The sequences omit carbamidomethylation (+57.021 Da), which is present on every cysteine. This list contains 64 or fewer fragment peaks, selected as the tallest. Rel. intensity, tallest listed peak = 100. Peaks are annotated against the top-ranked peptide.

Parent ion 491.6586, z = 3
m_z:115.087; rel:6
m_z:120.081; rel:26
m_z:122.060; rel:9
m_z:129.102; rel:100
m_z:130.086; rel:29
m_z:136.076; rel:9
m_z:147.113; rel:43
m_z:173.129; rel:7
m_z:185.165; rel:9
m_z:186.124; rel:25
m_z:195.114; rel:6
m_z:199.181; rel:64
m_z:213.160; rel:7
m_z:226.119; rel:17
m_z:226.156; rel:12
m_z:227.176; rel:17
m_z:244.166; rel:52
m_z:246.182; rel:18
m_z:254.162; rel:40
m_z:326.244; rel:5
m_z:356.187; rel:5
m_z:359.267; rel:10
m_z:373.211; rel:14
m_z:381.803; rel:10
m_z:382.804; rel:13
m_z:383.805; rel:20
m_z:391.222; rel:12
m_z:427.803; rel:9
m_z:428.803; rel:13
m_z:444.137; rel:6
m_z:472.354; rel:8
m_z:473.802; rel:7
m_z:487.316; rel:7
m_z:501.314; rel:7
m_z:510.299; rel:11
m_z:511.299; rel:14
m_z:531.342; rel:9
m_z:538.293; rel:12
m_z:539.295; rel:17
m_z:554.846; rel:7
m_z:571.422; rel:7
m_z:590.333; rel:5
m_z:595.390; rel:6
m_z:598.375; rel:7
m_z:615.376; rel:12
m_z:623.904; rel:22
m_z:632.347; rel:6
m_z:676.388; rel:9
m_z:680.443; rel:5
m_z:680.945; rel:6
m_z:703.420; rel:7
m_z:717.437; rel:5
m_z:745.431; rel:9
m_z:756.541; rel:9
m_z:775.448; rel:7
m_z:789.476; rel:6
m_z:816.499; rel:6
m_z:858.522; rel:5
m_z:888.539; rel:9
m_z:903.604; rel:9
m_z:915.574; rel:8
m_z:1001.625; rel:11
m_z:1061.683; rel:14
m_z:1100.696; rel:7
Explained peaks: 147.113 -> y1 +K, 246.182 -> y2 +V, 359.267 -> y3 +L, 472.354 -> y4 +I, 571.422 -> y5 +V, 756.541 -> y7 +GK, 903.604 -> y8 +F, 1061.683 -> y10 +GT, 531.342 -> y10^2, 595.390 -> y11^2 +K, 623.904 -> y12^2 +G, 680.443 -> y13^2 +L, 227.176 -> b2 +LL, 717.437 -> b7, 1001.625 -> b10 +GKV, 501.314 -> b10^2, 129.102 -> y1-18, 130.086 -> y1-17, 226.156 -> b5-18^2, 199.181 -> a2, 326.244 -> internal VIL, 120.081 -> imm F, 680.945 -> y13^2 iso1
Sequence: LLGKGTFGKVILVK
How sure: near certain, 99%
Calculated mass: 1471.9490 Da
Mass error: +3.4 ppm
Bond coverage: 11 of 13
Precursor neutral mass: 1471.954 Da
Stretches of unproven order: G5-T6, G8-K9

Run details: This one is from Homo sapiens. Sample conditions: strain: HEK293T; material: cells; genotype: HA-AKT1 overexpression; time: 48 h post transfection; extract: HA immunoprecipitation, AKT1 gel band. The protease here was trypsin. The mass spectrometer used was Orbitrap Fusion Lumos, with HCD as the fragmentation method.